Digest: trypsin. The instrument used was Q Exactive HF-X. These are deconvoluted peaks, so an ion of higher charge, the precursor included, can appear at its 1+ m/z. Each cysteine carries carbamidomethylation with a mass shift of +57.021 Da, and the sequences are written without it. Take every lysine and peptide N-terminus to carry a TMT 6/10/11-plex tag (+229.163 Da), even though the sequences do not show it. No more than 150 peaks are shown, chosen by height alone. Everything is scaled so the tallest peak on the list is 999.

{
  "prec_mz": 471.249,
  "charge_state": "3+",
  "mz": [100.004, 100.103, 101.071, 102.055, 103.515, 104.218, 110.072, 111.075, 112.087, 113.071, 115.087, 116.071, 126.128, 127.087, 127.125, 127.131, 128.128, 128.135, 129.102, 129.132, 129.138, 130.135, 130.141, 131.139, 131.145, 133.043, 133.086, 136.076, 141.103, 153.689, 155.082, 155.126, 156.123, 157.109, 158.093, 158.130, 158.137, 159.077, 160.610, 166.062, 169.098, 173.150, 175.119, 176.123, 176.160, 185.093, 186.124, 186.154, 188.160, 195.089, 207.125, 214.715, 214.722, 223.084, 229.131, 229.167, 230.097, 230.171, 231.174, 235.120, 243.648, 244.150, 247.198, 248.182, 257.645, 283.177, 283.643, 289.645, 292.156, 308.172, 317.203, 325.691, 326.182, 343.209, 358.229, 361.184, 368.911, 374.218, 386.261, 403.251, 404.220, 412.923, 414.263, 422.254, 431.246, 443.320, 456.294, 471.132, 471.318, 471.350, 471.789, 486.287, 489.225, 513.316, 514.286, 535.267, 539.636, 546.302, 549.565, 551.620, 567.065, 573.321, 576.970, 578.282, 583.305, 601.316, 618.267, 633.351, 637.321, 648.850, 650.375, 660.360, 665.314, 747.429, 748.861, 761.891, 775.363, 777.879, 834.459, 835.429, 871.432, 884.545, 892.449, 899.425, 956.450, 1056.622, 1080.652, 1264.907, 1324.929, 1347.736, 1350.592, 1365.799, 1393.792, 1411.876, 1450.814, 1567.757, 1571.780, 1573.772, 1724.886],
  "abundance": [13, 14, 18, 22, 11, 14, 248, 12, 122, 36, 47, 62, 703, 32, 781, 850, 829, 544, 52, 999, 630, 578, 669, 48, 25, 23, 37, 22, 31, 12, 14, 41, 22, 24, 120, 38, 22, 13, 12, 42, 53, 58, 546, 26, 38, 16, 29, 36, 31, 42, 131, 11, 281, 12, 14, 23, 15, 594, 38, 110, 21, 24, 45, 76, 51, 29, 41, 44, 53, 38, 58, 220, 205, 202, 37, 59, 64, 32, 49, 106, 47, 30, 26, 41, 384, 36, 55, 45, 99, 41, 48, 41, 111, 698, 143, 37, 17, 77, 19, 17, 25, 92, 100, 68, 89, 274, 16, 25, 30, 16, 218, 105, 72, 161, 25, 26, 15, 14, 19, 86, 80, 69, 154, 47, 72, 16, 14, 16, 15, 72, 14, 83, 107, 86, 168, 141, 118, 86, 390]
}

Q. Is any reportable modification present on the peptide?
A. Yes. Modification list: oxidation on M3.

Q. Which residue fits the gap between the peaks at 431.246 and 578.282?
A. Gap of 147.036 observed, consistent with residue mass 147.035 for methionine (M) with oxidation.

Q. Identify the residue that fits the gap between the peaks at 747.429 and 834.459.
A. The two peaks differ by 87.030; this matches serine (S), residue mass 87.032.

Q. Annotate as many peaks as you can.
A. 110.072 H immonium | 111.075 H immonium isotope | 112.087 R-NH3 immonium | 126.128 reporter | 127.125 reporter | 127.131 reporter | 128.128 reporter | 128.135 reporter | 129.132 reporter | 129.138 reporter | 130.135 reporter | 130.141 reporter | 131.139 reporter | 131.145 reporter | 157.109 y(1)-H2O | 158.093 y(1)-NH3 | 175.119 y(1) | 176.123 y(1) isotope | 229.131 y(2)-NH3 | 230.171 cleaved tag | 231.174 cleaved tag isotope | 308.172 internal HGL | 317.203 b(1) | 325.691 y(6) 2+ | 326.182 y(3)-NH3 | 343.209 y(3) | 374.218 y(7) 2+ | 403.251 a(2) | 431.246 b(2) | 456.294 y(4) | 513.316 y(5) | 514.286 b(3)-CH4SO | 535.267 b(8) 2+ | 578.282 b(3) | 601.316 b(4)-CH4SO | 633.351 y(6)-NH3 | 637.321 a(4) | 650.375 y(6) | 665.314 b(4) | 747.429 y(7) | 834.459 y(8) | 835.429 b(6)-CH4SO | 871.432 a(6) | 892.449 b(7)-CH4SO | 899.425 b(6) | 956.450 b(7)

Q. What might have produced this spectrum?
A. {"SNM[Oxidation]SPHGLPAR": "near certain"}